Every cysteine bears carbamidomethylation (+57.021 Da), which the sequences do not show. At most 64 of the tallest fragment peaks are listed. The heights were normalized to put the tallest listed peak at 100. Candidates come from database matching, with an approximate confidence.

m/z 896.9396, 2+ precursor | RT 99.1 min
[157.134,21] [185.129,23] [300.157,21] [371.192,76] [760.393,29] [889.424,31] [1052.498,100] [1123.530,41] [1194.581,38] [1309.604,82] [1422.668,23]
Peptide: ALADLDAAYEAAESAGVR
Estimated confidence: 90%
Other contenders: nothing close
Calculated monoisotopic mass: 1791.8639 Da
Error: +0.4 ppm
Precursor neutral mass: 1791.865 Da
Fragment matches: 157.134 = a2+; 185.129 = b2+; 300.157 = int. LAD; 371.192 = b4+; 760.393 = y8+; 889.424 = y9+; 1052.498 = y10+; 1123.530 = y11+; 1194.581 = y12+; 1309.604 = y13+; 1422.668 = y14+

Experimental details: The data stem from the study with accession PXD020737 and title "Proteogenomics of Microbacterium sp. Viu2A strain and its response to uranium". The sample was prepared from Microbacterium sp. Experimental condition: strain: Viu2A. Digestion was done with trypsin. Instrument = Q Exactive HF.